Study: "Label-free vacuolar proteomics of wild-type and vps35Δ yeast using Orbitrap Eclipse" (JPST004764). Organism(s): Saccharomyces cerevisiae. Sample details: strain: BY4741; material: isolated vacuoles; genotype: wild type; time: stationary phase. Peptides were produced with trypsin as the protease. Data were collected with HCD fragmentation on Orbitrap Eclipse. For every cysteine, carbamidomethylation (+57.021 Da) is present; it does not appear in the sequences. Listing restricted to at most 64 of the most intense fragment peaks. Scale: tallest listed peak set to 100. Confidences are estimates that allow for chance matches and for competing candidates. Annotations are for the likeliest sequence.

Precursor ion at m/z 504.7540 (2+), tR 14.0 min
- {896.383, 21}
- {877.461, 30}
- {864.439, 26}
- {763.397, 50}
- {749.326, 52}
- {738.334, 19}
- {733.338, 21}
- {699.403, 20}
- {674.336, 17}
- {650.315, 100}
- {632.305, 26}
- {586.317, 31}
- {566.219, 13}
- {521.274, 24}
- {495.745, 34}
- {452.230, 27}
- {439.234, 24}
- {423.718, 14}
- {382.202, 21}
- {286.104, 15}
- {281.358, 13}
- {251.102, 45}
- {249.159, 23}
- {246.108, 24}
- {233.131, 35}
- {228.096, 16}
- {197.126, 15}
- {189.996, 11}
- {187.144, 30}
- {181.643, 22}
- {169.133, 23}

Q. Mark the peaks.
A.
521.274 → y4
650.315 → y5 +E
763.397 → y6 +L
382.202 → y6^2+
864.439 → y7 +T
246.108 → b3 +SGT
586.317 → y5-CH4SO
632.305 → y5-H2O
699.403 → y6-CH4SO
423.718 → y7-H2O^2+
452.230 → y8-H2O^2+
228.096 → b3-H2O
495.745 → prec-H2O^2+

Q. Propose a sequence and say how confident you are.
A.
1. SGTLEM[Oxidation]NLK: very high, 99%

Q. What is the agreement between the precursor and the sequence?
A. Calc. m/z 504.7551, error -2.3 ppm.

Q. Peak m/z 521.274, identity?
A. The peak at m/z 521.274 is the ion y4, which here means the last 4 residues (MNLK), charge 1+.